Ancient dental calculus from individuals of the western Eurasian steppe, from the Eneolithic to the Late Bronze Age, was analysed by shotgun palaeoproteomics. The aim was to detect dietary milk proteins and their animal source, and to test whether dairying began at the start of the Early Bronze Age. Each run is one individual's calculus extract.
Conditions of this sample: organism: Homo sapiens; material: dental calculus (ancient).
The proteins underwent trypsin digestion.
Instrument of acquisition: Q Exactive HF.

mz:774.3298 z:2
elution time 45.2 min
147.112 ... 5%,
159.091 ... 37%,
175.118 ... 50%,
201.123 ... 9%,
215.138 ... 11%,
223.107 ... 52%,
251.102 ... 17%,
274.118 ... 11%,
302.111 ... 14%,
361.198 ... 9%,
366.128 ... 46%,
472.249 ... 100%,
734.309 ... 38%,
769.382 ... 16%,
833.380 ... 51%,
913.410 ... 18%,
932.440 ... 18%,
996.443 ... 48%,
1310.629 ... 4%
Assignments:
* 159.091 = W immonium
* 175.118 = y1
* 223.107 = a2
* 251.102 = b2
* 274.118 = int DW-CO
* 302.111 = int DW
* 366.128 = b3
* 472.249 = y4
* 734.309 = y6
* 769.382 = y7-CH4SO
* 833.380 = y7
* 932.440 = y8-CH4SO
* 996.443 = y8
Sequences that fit:
1. SYDWYVM[Oxidation]DPAER | high
Formula: C69H94N16O23S
Calculated mass: 1546.6398 Da
Precursor error: +3.4 ppm
Matched intensity: 90%
Bond coverage: 7 of 11